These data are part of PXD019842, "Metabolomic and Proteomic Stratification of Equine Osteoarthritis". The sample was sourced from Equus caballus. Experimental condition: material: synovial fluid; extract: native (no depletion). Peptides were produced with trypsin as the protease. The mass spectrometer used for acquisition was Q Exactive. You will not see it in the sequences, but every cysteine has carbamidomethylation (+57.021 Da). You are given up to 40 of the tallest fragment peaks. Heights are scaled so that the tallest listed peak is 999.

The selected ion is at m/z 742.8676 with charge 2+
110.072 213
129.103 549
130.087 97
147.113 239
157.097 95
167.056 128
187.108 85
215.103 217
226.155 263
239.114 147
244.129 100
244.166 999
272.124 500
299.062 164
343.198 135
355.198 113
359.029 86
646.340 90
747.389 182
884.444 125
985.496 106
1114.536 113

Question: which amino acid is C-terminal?
K, that is, lysine.

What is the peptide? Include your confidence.
VDGVETHTATTEPK (confident)

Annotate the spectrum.
147.113	y1 +K
244.166	y2 +P
646.340	y6
747.389	y7 +T
884.444	y8 +H
985.496	y9 +T
1114.536	y10 +E
215.103	b2 +VD
272.124	b3 +G
129.103	y1-H2O
130.087	y1-NH3
226.155	y2-H2O
355.198	y3-H2O
187.108	a2
244.129	a3
157.097	int. GV
239.114	int. TH
110.072	imm. H

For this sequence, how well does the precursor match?
Theoretical m/z 742.8650; mass error +3.5 ppm.

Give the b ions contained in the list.
b2 and b3.

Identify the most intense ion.
The signal at m/z 244.166 is annotated y2: the last 2 residues (PK), charge 1+.